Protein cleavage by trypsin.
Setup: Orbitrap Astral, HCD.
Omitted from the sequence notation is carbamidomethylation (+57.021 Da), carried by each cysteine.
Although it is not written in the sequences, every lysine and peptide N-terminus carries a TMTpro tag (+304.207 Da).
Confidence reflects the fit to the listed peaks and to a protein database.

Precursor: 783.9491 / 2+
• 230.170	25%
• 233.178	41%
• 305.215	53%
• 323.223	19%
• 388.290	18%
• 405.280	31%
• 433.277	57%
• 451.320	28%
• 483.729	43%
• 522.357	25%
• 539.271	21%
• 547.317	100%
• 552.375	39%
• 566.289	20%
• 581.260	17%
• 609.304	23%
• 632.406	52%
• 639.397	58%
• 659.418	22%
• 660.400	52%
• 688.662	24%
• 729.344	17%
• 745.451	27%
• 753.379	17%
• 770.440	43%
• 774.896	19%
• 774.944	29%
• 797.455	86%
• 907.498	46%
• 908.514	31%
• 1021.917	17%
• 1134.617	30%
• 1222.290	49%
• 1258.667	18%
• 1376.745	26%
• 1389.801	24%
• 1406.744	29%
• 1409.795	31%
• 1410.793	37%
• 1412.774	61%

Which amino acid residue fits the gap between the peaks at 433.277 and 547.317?
Delta = 114.040; match: asparagine (N) (residue mass 114.043).

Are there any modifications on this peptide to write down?
No, none to report.

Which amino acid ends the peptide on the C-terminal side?
It is lysine (K).

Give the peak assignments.
whole tag	305.22
a2	405.28
b2	433.28
y1	451.32
b3	547.32
y2	552.38
a4	632.41
y3	639.40
b4	660.40
y4	770.44
p-H2O++	774.94
b5	797.46
y5	907.50
y7	1134.62

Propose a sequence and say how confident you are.
GANIHMSTK
Confidence: 0.99

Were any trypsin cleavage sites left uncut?
There are none.